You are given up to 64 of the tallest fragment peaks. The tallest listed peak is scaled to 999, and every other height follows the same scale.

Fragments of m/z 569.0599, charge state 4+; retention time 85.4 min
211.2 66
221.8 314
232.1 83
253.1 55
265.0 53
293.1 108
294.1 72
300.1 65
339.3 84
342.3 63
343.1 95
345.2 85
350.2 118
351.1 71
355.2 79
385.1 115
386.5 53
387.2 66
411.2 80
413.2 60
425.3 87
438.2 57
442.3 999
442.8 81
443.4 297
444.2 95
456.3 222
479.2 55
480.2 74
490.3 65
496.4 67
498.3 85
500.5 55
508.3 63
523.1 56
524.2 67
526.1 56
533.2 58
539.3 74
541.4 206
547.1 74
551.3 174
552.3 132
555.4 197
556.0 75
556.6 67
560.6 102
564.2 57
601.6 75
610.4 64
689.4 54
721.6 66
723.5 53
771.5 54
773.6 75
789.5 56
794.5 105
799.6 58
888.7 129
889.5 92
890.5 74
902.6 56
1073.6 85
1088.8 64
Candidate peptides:
1) SVYEPLQTGLIAIDSMIPIGR (near certain, 99%)
Precursor error: -1.4 ppm; Cleavages seen: 9 of 20; Species: Arabidopsis thaliana; Observed mass: 2272.210 Da; Residues the ladder does not order: S1-Y3, P5-L6, Q7-D14, G20-R21
Marked peaks:
211.2 66 unknown
221.8 314 y4^2
232.1 83 y2
253.1 55 unknown
265.0 53 unknown
293.1 108 unknown
294.1 72 unknown
300.1 65 unknown
339.3 84 unknown
342.3 63 unknown
343.1 95 unknown
345.2 85 y3
350.2 118 b3
351.1 71 unknown
355.2 79 unknown
385.1 115 unknown
386.5 53 unknown
387.2 66 y7^2
411.2 80 unknown
413.2 60 unknown
425.3 87 y4-NH3
438.2 57 unknown
442.3 999 y4
442.8 81 unknown
443.4 297 unknown
444.2 95 unknown
456.3 222 unknown
479.2 55 b4
480.2 74 unknown
490.3 65 unknown
496.4 67 unknown
498.3 85 unknown
500.5 55 unknown
508.3 63 unknown
523.1 56 unknown
524.2 67 unknown
526.1 56 unknown
533.2 58 unknown
539.3 74 unknown
541.4 206 unknown
547.1 74 unknown
551.3 174 unknown
552.3 132 unknown
555.4 197 y5
556.0 75 unknown
556.6 67 unknown
560.6 102 unknown
564.2 57 unknown
601.6 75 unknown
610.4 64 unknown
689.4 54 b6
721.6 66 unknown
723.5 53 unknown
771.5 54 unknown
773.6 75 unknown
789.5 56 unknown
794.5 105 b15^2
799.6 58 unknown
888.7 129 unknown
889.5 92 unknown
890.5 74 unknown
902.6 56 unknown
1073.6 85 unknown
1088.8 64 unknown

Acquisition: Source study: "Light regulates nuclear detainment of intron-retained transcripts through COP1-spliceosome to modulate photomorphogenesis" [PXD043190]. Taxon: Arabidopsis thaliana. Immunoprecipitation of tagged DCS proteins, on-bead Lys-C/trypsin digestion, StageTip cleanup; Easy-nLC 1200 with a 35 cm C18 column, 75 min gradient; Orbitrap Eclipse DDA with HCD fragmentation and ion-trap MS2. Experimental condition: genotype: DCS4 overexpression (Flag tag); treatment: immunoprecipitation bait DCS4 (Flag tag). Digestion protease: trypsin. Fragmentation method: HCD. The fragment scans are low resolution (about ±0.5 m/z).